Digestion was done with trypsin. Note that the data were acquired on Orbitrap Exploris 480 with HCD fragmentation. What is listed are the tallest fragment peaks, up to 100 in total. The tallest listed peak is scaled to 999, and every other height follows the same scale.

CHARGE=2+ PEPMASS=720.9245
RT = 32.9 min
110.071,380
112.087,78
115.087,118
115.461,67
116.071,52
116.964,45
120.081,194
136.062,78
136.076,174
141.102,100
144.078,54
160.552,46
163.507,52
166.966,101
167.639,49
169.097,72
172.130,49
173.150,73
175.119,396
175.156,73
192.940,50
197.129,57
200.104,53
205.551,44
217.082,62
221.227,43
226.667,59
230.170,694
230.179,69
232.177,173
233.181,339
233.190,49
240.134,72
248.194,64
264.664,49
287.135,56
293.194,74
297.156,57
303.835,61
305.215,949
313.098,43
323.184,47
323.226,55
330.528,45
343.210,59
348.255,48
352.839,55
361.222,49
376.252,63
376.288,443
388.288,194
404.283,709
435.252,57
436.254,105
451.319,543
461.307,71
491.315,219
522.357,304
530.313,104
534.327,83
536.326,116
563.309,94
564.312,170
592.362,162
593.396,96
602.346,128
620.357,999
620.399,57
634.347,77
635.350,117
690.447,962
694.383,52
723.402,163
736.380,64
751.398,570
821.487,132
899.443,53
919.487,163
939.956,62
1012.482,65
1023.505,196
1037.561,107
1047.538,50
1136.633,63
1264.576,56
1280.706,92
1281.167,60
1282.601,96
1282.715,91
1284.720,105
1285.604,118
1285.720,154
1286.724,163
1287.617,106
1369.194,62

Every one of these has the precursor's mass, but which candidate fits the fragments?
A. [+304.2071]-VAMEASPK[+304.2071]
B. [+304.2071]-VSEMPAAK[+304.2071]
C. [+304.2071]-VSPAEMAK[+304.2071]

B. The counts of b and y ions that match are 3 for A, 11 for B and 6 for C.

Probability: 0.99
Assigned peaks: y1 +K[+304.2071] 451.319, y2 +A 522.357, y3 +A 593.396, y4 +P 690.447, y5 +M 821.487, y7 +SE 1037.561, b1 +[+304.2071]-V 404.283, b2 +S 491.315, b3 +E 620.357, b4 +M 751.398, b6 +PA 919.487, b3-H2O 602.346, a1 376.288, a3 592.362, a4 723.402, PAA internal 240.134, whole tag 305.215